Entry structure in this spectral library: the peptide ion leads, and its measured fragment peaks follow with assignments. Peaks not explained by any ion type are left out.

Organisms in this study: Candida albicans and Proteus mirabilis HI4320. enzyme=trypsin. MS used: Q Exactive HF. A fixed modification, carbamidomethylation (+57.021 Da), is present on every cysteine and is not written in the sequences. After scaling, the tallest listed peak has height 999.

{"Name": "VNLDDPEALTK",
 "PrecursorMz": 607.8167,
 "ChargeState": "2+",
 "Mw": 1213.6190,
 "mass_to_charge": [129.102,130.086,147.113,186.124,197.092,214.119,230.150,248.161,298.139,328.116,342.131,344.147,361.245,411.225,413.168,432.283,457.155,561.326,640.365,658.378,773.406,888.433,1001.518],
 "abundance": [314,173,294,189,425,999,102,446,813,86,137,82,285,174,200,384,98,66,86,978,181,169,147],
 "assignment": ["y1-H2O","y1-NH3","y1","a2","b2-NH3","b2","y2-H2O","y2","internal PEA","internal DDP","internal DPE","internal LDD","y3","internal PEAL","internal DPEA","y4","internal DDPE","y5","y6-H2O","y6","y7","y8","y9"]}
Match confidence: almost certain

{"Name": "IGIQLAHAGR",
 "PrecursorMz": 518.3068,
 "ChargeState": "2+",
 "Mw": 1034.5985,
 "mass_to_charge": [143.118,153.102,158.092,171.113,175.119,209.104,214.156,232.140,242.150,284.197,299.172,303.178,322.188,368.202,412.255,423.209,440.237,511.274,624.359,735.388,752.416,865.492,922.527],
 "abundance": [429,91,142,383,637,269,123,204,257,98,289,319,103,99,99,107,530,999,978,269,644,98,255],
 "assignment": ["a2","b2-H2O","y1-NH3","b2","y1","internal AH","internal IQ-CO","y2","internal IQ","b3","internal GIQ","y3","internal LAH","y7-NH3++","b4","y4-NH3","y4","y5","y6","y7-NH3","y7","y8","y9"]}
Match confidence: almost certain

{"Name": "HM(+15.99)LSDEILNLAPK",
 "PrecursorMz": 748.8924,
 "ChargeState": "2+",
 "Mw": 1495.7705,
 "mass_to_charge": [129.102,130.086,141.102,147.113,169.097,200.139,221.104,226.155,228.134,233.131,244.166,245.076,261.128,285.102,299.171,315.203,332.109,334.187,341.218,358.160,380.177,398.186,428.285,445.191,470.263,485.217,525.305,536.248,542.330,600.246,655.416,665.288,729.290,778.371,814.375,842.372,891.458,955.456,1005.501,1069.498,1099.590,1118.585,1189.621,1212.674,1295.727],
 "abundance": [269,123,48,260,34,41,290,226,160,64,999,24,28,225,33,180,37,85,76,33,38,32,37,83,23,26,23,57,51,63,33,100,202,107,31,270,73,96,115,117,45,55,57,54,27],
 "assignment": ["y1-H2O","y1-NH3","internal AP-CO","y1","internal AP","internal LN-CO","b2-CH4SO","y2-H2O","internal LN","internal M(+15.99)L-CO","y2","internal DE","internal M(+15.99)L","b2","internal NLA","y3","internal SDE","b3-CH4SO","internal ILN","internal DEI","b3-H2O","b3","y4","internal LSDE","internal EILN","b4","y5-NH3","b5-CH4SO","y5","b5","y6","b6-CH4SO","b6","b7-CH4SO","a7","b7","b8-CH4SO","b8","b9-CH4SO","b9","y10","b10-CH4SO","b11-CH4SO","y11","y12-CH4SO"]}
Match confidence: almost certain

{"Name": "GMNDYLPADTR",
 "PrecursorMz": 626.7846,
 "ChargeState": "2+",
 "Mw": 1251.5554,
 "mass_to_charge": [136.076,158.093,161.075,175.119,189.069,230.076,276.167,284.124,393.141,542.258,559.284,672.370,835.428,950.466,1064.487],
 "abundance": [197,53,143,248,67,147,999,96,94,87,583,233,171,60,49],
 "assignment": ["imm Y","y1-NH3","a2","y1","b2","internal ND","y2","internal PAD","internal NDY","y5-NH3","y5","y6","y7","y8","y9"]}
Match confidence: almost certain